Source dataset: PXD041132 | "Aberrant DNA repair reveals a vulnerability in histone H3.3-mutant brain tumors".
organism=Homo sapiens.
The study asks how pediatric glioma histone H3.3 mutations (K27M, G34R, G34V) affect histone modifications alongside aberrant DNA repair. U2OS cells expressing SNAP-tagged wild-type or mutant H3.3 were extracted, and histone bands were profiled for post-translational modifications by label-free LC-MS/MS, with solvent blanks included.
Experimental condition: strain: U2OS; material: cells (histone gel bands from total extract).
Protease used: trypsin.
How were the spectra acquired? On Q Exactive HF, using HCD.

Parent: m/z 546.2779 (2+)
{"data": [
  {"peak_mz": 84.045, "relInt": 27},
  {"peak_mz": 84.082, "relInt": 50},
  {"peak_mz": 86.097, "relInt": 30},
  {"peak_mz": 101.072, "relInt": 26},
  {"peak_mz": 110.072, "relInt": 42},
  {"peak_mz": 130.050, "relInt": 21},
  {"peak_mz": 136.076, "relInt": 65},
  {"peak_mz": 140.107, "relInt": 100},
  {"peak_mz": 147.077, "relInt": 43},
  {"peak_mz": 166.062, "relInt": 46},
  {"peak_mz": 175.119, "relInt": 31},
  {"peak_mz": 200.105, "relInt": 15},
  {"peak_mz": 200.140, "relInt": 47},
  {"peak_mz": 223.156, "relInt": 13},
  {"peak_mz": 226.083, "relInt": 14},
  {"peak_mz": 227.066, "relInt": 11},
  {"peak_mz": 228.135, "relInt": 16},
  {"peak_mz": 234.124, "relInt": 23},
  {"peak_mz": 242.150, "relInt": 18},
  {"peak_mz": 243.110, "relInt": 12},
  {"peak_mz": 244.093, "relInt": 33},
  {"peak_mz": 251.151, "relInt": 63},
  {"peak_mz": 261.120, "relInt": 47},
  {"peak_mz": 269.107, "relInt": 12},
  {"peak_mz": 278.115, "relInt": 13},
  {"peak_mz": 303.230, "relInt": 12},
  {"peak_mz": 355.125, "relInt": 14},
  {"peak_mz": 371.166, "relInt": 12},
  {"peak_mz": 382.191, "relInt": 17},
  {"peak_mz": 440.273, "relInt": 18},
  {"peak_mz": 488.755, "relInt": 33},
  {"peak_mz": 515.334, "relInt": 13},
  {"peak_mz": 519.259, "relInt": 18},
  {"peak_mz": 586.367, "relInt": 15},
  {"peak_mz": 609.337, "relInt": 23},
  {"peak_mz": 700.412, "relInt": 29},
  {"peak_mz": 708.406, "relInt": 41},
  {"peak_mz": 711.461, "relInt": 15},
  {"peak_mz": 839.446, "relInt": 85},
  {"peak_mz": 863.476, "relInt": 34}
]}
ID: GGYGK(prop)LAQNQ - toss-up, 40%
Neutral mass: 1090.541 Da
Peak identities:
147.077	y1 +Q
261.120	y2 +N
278.115	b3 +GGY
519.259	b5 +GK(prop)
130.050	y1-17
243.110	y2-18
244.093	y2-17
371.166	y3-18
84.045	immonium Q-17
86.097	immonium L/I
101.072	immonium Q
136.076	immonium Y